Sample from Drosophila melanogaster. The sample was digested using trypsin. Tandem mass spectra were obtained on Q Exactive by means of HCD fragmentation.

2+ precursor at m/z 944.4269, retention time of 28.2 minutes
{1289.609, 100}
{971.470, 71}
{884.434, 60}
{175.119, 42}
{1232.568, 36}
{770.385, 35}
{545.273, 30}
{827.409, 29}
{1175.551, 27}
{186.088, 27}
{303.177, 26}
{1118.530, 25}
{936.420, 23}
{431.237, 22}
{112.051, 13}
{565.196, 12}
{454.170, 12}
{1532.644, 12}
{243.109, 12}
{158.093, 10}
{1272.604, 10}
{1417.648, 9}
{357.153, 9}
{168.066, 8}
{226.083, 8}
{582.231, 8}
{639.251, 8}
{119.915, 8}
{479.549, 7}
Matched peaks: {"175.119": "y1", "303.177": "y2", "431.237": "y3", "545.273": "y4", "770.385": "y6", "827.409": "y7", "884.434": "y8", "971.470": "y9", "1118.530": "y10", "1175.551": "y11", "1232.568": "y12", "1289.609": "y13", "1417.648": "y14", "186.088": "b2", "243.109": "b3", "357.153": "b4", "226.083": "b3-NH3", "454.170": "b5-NH3", "582.231": "b6-NH3", "639.251": "b7-NH3", "158.093": "a2"}
Sequence: NAGNNQGGGFSGGPQNQQR (confidence 99%)
PTMs: none
Chemical formula: C74H114N30O29
Calculated monoisotopic mass: 1886.8368 Da
Share of listed intensity explained: 87%
Bonds covered: 16 of 18
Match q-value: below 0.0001
From protein: Protein no-on-transient A (nonA, Q04047)
Precursor neutral mass: 1886.839 Da
Residues whose order the peaks leave open: N1-A2, P14-Q15